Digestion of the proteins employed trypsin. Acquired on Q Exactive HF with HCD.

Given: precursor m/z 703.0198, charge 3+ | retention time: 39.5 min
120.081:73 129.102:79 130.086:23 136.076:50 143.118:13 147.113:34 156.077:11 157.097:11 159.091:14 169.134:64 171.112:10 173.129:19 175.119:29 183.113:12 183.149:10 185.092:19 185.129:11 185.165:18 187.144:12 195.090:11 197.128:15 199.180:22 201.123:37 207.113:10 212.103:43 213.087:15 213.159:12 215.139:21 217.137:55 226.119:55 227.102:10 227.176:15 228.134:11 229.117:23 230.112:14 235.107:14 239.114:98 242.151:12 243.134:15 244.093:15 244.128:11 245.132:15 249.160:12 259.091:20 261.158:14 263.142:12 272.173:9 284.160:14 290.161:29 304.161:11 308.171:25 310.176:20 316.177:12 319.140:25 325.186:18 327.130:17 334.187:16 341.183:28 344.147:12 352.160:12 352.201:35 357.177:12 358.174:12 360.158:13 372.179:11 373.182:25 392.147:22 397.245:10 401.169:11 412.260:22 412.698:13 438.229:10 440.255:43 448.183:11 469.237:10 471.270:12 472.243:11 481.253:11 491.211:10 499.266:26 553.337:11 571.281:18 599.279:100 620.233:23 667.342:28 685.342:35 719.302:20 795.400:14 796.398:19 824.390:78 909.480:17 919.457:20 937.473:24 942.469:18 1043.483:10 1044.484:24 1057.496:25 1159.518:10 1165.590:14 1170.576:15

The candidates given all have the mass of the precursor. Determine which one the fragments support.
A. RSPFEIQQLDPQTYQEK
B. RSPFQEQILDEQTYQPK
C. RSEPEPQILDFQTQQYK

Option: C; peptide: RSEPEPQILDFQTQQYK.

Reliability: 0.99
Peak annotations: b5 at 599.279, y1-H2O at 129.102, b7 at 824.390, immonium F at 120.081, immonium Y at 136.076, y1 at 147.113, y5 at 667.342, y8 at 1057.496, b3 at 373.182, b8 at 937.473, y1-NH3 at 130.086, y2 at 310.176, b8-H2O at 919.457, a7 at 796.398, a5 at 571.281, y7 at 942.469, a8 at 909.480, y9 at 1170.576, b10 at 1165.590, y6 at 795.400, b7++ at 412.698, QTQ internal at 358.174, b8++ at 469.237